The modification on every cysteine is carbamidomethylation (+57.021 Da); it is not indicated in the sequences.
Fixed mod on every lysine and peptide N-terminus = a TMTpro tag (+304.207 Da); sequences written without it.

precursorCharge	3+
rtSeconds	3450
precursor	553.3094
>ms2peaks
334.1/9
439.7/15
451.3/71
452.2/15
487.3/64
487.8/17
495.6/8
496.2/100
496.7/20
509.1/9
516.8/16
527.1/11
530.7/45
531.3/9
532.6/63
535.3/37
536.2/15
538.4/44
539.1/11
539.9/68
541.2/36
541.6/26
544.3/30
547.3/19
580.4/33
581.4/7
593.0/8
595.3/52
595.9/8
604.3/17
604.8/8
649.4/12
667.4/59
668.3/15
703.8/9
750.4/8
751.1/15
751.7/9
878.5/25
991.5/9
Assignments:
451.3: y1
580.4: y2
667.4: y3
334.1: y3^2+
878.5: b5
439.7: b5^2+
991.5: b6
496.2: b6^2+
539.9: b7^2+
649.4: y3-18
487.3: b6-18^2+
530.7: b7-18^2+
595.3: b8-18^2+
547.3: p-18^3+
452.2: y1 M+1
581.4: y2 M+1
668.3: y3 M+1
Interpretation: EVEDTLSEK
Posterior probability: 0.99
Chemical formula: C59[13C]14H122N12[15N]4O26
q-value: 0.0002
Protein: ATP-dependent Clp protease, ATP-binding subunit ClpC (KY5_4488, A0A291QDC0)
Position in protein: 777-785
Protein's organism: Streptomyces formicae
Measured neutral mass: 1656.906 Da
Residues the ladder does not order: E1-T5

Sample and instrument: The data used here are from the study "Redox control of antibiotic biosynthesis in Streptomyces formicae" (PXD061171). Sample origin: Streptomyces formicae. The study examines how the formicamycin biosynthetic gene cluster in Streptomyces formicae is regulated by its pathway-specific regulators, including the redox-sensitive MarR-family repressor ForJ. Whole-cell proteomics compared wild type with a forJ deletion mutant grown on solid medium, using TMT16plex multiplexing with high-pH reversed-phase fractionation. The sample: material: whole-cell biomass; medium: SFM agar; time: 5 days growth. Digest: trypsin. Instrument and fragmentation method: Orbitrap Eclipse, CID. Fragment m/z values are accurate only to about 0.5.